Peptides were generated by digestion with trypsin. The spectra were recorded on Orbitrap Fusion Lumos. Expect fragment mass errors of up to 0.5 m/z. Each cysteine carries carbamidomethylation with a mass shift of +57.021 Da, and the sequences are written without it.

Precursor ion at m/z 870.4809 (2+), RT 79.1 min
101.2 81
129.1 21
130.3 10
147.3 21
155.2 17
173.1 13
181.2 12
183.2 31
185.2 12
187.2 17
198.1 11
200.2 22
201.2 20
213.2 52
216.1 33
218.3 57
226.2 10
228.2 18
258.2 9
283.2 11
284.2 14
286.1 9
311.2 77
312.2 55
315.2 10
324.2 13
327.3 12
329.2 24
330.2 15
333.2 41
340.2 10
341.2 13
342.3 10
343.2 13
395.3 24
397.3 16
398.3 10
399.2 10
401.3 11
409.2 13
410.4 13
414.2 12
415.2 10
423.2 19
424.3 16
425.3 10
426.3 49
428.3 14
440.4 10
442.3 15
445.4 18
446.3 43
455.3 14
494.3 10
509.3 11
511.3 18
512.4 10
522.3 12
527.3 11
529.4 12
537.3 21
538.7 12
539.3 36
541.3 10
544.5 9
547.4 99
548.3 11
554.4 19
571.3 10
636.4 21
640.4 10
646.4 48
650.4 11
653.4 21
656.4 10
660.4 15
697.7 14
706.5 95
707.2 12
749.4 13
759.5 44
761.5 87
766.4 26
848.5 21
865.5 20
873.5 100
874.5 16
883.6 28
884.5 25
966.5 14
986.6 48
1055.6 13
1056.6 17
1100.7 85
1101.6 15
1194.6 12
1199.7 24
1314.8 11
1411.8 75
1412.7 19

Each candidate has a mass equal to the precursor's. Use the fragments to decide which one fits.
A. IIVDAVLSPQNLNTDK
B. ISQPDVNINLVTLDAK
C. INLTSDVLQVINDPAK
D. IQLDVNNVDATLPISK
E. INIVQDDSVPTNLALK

ISQPDVNINLVTLDAK, choice B. Count the b and y ions that match: 3 for A, 20 for B, 10 for C, 4 for D and 7 for E.

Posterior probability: 0.99
Annotated peaks: y1 (147.3), y2 (218.3), y3 (333.2), y4 (446.3), y5 (547.4), y6 (646.4), y7 (759.5), y8 (873.5), y9 (986.6), y10 (1100.7), y11 (1199.7), y12 (1314.8), y13 (1411.8), y13^2+ (706.5), b3 (329.2), b4 (426.3), b5 (541.3), b6 (640.4), y1-H2O (129.1), y2-H2O (200.2), y3-H2O (315.2), b2-H2O (183.2), b3-H2O (311.2), b4-NH3 (409.2), a2 (173.1), y4-H2O or y8-H2O^2+ (428.3), y5 iso1 (548.3), y8 iso1 (874.5), y10 iso1 (1101.6), y13 iso1 (1412.7)